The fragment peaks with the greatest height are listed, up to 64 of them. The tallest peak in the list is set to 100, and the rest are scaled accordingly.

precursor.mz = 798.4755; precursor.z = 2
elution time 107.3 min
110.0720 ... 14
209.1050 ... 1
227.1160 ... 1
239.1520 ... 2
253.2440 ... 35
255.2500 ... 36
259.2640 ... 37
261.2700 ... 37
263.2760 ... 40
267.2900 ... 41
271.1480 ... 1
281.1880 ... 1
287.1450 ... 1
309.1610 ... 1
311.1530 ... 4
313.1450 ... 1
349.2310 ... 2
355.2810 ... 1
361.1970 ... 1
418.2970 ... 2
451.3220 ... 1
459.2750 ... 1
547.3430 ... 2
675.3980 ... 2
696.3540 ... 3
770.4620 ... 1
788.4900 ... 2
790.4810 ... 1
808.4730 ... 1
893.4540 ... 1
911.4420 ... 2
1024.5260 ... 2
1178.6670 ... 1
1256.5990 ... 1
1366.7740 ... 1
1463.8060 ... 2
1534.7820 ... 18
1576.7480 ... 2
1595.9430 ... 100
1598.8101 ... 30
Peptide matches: {"(+304.21)-IEQLEEVK(+304.21)": "90%"}
Elemental formula: C59[13C]14H124N12[15N]4O22 | Precursor mass error: -3.9 ppm | Organism: Cricetulus griseus | Observed mass: 1594.936 Da | Order taken from the database: E5-V7
What each peak is:
  418.2970 b_1
  451.3220 y_1
  547.3430 b_2
  675.3980 b_3
  770.4620 b_4-H2O
  788.4900 b_4
  808.4730 y_4
  1178.6670 y_7

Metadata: Sample origin: Cricetulus griseus. Experimental condition: run type: fraction series; strain: CHO-K1 GS; material: cells; extract: tryptic peptides, high pH reversed-phase fraction; fraction: fraction 2. Cleavage enzyme: trypsin. Note that the instrument was timsTOF Pro.